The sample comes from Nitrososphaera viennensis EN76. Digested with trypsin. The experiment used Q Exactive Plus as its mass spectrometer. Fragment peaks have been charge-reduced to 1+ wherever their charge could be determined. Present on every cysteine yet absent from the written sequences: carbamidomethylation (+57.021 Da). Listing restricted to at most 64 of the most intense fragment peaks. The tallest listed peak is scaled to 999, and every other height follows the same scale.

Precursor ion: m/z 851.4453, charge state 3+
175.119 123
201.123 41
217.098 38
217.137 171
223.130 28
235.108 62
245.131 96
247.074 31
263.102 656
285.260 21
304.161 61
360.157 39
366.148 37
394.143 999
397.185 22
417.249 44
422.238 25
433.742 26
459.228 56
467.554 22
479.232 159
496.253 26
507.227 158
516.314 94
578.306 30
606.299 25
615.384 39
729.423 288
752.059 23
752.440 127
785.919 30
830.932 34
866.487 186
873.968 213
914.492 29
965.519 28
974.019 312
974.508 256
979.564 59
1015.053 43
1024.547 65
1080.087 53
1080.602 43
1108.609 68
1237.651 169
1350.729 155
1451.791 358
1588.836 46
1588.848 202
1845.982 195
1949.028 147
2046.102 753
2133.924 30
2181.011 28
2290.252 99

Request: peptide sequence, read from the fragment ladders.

With m/z 851.4453 and charge 3+, the precursor has a neutral mass of 2551.314 Da.

Start at 19.018 (water plus a proton) and follow the y series from the C-terminus:
y1 175.119: +156.101 = R
y2 304.161: +129.042 = E
y3 417.249: +113.088 = L/I
y4 516.314: +99.065 = V
y5 615.384: +99.070 = V
y6 729.423: +114.039 = N
y7 866.487: +137.064 = H
y8 979.564: +113.077 = L/I
y9 1108.609: +129.045 = E
y10 1237.651: +129.042 = E
y11 1350.729: +113.078 = L/I
y12 1451.791: +101.062 = T
y13 1588.848: +137.057 = H
y ion 1845.982: +257.134 = a gap (could be A + W, or E + K, or R + T, in either order)
y ion 2046.102: +200.120 = a gap (could be L/I + S, or T + V, in either order)
Gap from the last y ion to MH+: 506.22 = residues not identified by this step

b ladder (N-terminus first), start = proton (1.007):
b2 263.102: +262.095 = a gap (could be D + F, or M + M, in either order)
b3 394.143: +131.041 = M
b4 507.227: +113.084 = L/I
b5 606.299: +99.072 = V

Across the two ladders, b 606.299 to the complement of y 1845.982: 101.05 = T

Putting the steps together: [gap 262.095]MLVT[gap 257.134]HTLEELHNVVLER. This is not a full sequence. Any L could be I.

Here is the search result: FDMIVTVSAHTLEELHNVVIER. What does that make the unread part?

Gap 262.095 -> FD (262.095)
Gap 257.134 -> VSA (257.138)
Peptide mass: 2551.310 Da (calculated).

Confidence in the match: almost certain
Matched peaks:
| m/z | ion |
|---|---|
| 394.143 | b3+ |
| 2046.102 | y18+ |
| 263.102 | b2+ |
| 1451.791 | y12+ |
| 974.019 | y17++ |
| 729.423 | y6+ |
| 873.968 | y15++ |
| 1588.848 | y13+ |
| 1845.982 | y16+ |
| 866.487 | y7+ |
| 217.137 | MI-CO internal |
| 1237.651 | y10+ |
| 479.232 | a4+ |
| 507.227 | b4+ |
| 1350.729 | y11+ |
| 175.119 | y1+ |
| 2290.252 | y20+ |
| 245.131 | MI internal |
| 516.314 | y4+ |
| 1108.609 | y9+ |
| 235.108 | a2+ |
| 304.161 | y2+ |
| 979.564 | y8+ |
| 459.228 | DMIV internal |
| 1080.087 | y19++ |
| 417.249 | y3+ |
| 1015.053 | y18-NH3++ |
| 201.123 | VT internal |
| 360.157 | DMI internal |
| 615.384 | y5+ |
| 366.148 | a3+ |
| 247.074 | DM internal |
| 785.919 | y13-H2O++ |
| 914.492 | y16-H2O++ |
| 965.519 | y17-NH3++ |
| 433.742 | y7++ |
| 606.299 | b5+ |
| 397.185 | SAHT internal |